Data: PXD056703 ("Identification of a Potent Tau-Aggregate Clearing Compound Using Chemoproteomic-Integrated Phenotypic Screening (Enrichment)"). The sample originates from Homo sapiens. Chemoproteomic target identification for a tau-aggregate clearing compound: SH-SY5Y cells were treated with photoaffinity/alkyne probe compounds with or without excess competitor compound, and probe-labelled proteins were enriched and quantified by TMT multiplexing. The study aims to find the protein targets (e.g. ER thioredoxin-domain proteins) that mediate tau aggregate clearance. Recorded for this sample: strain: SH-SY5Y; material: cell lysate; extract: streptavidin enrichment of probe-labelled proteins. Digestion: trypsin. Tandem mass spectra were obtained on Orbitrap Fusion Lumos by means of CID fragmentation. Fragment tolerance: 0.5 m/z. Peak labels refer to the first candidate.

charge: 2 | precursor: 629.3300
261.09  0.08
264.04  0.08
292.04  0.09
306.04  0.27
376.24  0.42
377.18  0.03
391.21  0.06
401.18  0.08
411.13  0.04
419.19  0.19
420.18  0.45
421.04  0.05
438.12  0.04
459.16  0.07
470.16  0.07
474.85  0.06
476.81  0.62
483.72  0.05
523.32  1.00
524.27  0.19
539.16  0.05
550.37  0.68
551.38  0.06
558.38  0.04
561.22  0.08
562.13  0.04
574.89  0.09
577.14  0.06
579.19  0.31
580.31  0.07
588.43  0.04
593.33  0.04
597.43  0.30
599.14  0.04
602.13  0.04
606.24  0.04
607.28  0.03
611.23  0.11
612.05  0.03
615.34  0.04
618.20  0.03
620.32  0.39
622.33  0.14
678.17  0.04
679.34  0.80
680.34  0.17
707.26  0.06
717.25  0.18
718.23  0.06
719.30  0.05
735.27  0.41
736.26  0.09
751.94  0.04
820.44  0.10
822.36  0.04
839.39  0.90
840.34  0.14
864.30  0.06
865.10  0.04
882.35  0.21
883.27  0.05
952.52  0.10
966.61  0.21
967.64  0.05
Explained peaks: 376.24 is y(1) +K[+229.1629] | 523.32 is y(2) +M[+15.9949] | 622.33 is y(3) +V | 679.34 is y(4) +G | 839.39 is y(5) +C[+57.0215] | 420.18 is y(5)^2 | 952.52 is y(6) +L | 476.81 is y(6)^2 | 550.37 is y(7)^2 +F | 306.04 is b(3) +SAF | 419.19 is b(4) +L | 579.19 is b(5) +C[+57.0215] | 735.27 is b(7) +GV | 882.35 is b(8) +M[+15.9949] | 822.36 is y(5)-17 | 401.18 is b(4)-18 | 561.22 is b(5)-18 | 618.20 is b(6)-18 | 717.25 is b(7)-18 | 864.30 is b(8)-18 | 391.21 is a(4) | 620.32 is p-18^2 | 377.18 is y(1) 13C | 524.27 is y(2) 13C | 562.13 is b(5)-18 13C | 580.31 is b(5) 13C | 680.34 is y(4) 13C | 718.23 is b(7)-18 13C | 736.26 is b(7) 13C | 840.34 is y(5) 13C | 865.10 is b(8)-18 13C | 883.27 is b(8) 13C
Putative peptide: SAFLC[+57.0215]GVM[+15.9949]K[+229.1629] [almost certain, 99%]
Modifications: carbamidomethylation on C5, oxidation on M8 and a TMT 6/10/11-plex tag on K9; Mass error: -0.4 ppm; Explained intensity: 79%; Cleavages seen: 7 of 8; Order not fixed by the main ion series: S1-A2